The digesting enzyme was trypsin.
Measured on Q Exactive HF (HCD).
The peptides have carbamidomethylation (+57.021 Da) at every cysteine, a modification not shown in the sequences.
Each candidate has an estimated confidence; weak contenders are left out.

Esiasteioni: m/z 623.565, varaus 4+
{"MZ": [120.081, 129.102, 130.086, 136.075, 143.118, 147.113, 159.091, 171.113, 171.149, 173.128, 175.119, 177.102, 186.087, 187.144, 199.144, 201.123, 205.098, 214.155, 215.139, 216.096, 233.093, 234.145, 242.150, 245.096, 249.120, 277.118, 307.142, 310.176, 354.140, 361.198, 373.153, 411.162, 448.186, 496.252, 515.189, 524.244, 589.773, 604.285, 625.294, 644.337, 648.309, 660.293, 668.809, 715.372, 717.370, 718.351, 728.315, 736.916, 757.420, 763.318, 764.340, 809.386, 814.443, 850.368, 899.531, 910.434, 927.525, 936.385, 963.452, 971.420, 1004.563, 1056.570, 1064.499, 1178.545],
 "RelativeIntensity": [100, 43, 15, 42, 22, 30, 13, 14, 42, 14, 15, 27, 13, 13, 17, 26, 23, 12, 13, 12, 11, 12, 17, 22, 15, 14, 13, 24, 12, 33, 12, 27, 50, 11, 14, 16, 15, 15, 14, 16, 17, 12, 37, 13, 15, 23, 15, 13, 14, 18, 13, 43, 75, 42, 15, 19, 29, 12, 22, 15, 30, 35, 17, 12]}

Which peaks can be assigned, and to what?
147.11 is y1 +K | 234.15 is y2 +S | 648.31 is y5 +HYN | 850.37 is y7 +SD | 963.45 is y8 +L | 1064.50 is y9 +T | 1178.55 is y10 +N | 589.77 is y10^2 | 625.29 is y11^2 +A | 668.81 is y12^2 +S | 644.34 is b6 | 757.42 is b7 +L | 814.44 is b8 +G | 927.53 is b9 +L | 1056.57 is b10 +E | 129.10 is y1-18 | 130.09 is y1-17 | 524.24 is y9-17^2 | 660.29 is y12-17^2 | 899.53 is a9 | 136.08 is immonium Y

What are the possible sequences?
* VSDRVSLGLEVSANTLSDHYNSK [99%]

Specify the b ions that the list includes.
b6, b7, b8, b9 and b10.